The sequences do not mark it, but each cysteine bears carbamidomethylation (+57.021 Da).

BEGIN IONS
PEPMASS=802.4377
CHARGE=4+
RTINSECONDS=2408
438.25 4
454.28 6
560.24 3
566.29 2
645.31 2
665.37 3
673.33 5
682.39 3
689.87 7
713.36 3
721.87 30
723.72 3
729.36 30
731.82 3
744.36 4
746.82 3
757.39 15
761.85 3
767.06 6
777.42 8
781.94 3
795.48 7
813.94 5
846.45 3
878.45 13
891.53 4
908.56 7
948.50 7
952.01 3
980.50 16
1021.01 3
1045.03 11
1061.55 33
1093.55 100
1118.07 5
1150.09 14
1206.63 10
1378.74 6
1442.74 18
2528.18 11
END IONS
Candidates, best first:
1. GALNVGAVLILPEGFELAPPDRISPEM(ox)KEK	strong
PTMs: oxidation on M27
Chemical formula: C144H236N36O44S
Calculated monoisotopic mass: 3205.7057 Da
Precursor mass error: +5.0 ppm
Share of listed intensity explained: 86%
Backbone bonds with an ion: 10 of 29
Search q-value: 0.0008
Measured neutral mass: 3205.722 Da
Fragment annotation: 454.28 is int(RISP), 566.29 is b7-NH3, 665.37 is b8-NH3, 682.39 is b8, 689.87 is y12-CH4SO 2+, 713.36 is y12-NH3 2+, 721.87 is y12 2+, 729.36 is y19 3+, 757.39 is y13 2+, 767.06 is y20 3+, 795.48 is b9, 813.94 is y14 2+, 846.45 is y15-CH4SO 2+, 878.45 is y15 2+, 891.53 is b10-NH3, 908.56 is b10, 948.50 is y17-CH4SO 2+, 980.50 is y17 2+, 1045.03 is y18 2+, 1061.55 is y19-CH4SO 2+, 1093.55 is y19 2+, 1150.09 is y20 2+, 1206.63 is y21 2+, 1378.74 is y12-CH4SO, 1442.74 is y12

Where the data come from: The sample under study is from Arabidopsis thaliana. Recorded for this sample: strain: Col-0; time: 2.5 weeks growth; medium: soil, 16 hour photoperiod. Digestion: trypsin. Tandem mass spectra were obtained on Q Exactive.